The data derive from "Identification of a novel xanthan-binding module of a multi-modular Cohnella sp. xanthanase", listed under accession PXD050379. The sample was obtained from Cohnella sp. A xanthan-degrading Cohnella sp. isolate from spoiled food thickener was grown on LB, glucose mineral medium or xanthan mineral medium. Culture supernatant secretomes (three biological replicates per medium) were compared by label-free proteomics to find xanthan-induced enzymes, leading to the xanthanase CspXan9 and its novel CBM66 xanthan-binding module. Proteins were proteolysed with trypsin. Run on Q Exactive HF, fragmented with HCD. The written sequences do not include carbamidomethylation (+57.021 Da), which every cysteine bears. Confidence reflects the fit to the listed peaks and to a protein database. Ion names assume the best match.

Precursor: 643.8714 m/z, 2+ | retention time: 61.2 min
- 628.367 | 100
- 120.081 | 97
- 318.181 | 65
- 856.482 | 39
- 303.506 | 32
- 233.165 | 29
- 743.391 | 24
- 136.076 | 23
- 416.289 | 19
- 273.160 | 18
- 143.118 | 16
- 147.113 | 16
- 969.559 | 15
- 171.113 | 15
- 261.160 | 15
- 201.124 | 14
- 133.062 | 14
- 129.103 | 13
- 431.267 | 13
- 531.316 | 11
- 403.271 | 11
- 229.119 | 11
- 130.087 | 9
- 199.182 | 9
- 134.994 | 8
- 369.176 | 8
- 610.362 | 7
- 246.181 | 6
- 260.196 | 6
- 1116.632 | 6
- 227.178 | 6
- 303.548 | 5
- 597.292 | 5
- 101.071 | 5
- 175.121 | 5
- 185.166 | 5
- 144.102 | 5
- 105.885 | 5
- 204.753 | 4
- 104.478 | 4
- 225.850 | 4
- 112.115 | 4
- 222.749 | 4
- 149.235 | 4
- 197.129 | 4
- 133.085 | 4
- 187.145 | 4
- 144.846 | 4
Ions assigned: 120.081 F immonium, 129.103 y1-H2O, 130.087 y1-NH3, 143.118 a2, 147.113 y1, 171.113 b2, 199.182 int II-CO, 201.124 int ID-CO, 227.178 int II, 229.119 int ID, 233.165 int LF-CO, 260.196 y2, 261.160 int LF, 318.181 b3, 369.176 int PDGV, 403.271 a4, 416.289 y4, 431.267 b4, 531.316 y5, 610.362 y6-H2O, 628.367 y6, 743.391 y7, 856.482 y8, 969.559 y9, 1116.632 y10
Peptide call: GLFIIDPDGVLK, secure, 99%
Elemental formula: C61H99N13O17; Theoretical neutral mass: 1285.7282 Da; Precursor error: +0.0 ppm; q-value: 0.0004; Source protein: Peroxiredoxin (KB449_19470, A0ABT6TJY9); Neutral mass: 1285.728 Da; Residues whose order the peaks leave open: G1-L2, G9-V10